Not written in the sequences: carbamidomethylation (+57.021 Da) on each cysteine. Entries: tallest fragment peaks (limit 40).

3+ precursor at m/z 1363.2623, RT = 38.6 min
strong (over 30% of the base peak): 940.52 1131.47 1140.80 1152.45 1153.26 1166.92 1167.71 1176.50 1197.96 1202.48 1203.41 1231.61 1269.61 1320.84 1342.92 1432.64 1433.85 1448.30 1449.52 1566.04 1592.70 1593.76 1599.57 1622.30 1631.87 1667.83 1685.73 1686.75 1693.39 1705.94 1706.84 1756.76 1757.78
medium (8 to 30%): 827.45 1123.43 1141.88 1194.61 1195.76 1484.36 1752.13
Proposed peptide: ACEASNASTCAAGTTTMAAQNLAELCYDTLIEEGFM(+15.99)AK (0.90)
Chemical formula: C167H267N45O64S5 | Precursor mass error: +0.6 ppm | Explained intensity: 48%
Marked peaks: y7 = 827.45, y8 = 940.52, y11 = 1269.61, y12 = 1432.64, y13 = 1592.70, y14 = 1705.94, y19 2+ = 1131.47, y20 2+ = 1166.92, y21 2+ = 1202.48, b11 = 1123.43, b12 = 1194.61, b17 = 1685.73, b18 = 1756.76, b12-H2O = 1176.50, b31-H2O 2+ = 1622.30, b12 M+1 = 1195.76, y13 M+1 = 1593.76, b17 M+1 = 1686.75, b18 M+1 = 1757.78

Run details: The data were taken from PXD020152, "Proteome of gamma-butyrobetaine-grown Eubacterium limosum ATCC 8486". Taxonomy: Eubacterium limosum. Sample conditions: strain: ATCC 8486; genome: CP019962.1; material: cells; treatment: gamma-butyrobetaine as growth substrate; dose: 50 mM; medium: defined anaerobic low salt medium. Protein digestion was performed with trypsin. The data come from Orbitrap Fusion. MS2 resolution: low (0.5 m/z tolerance).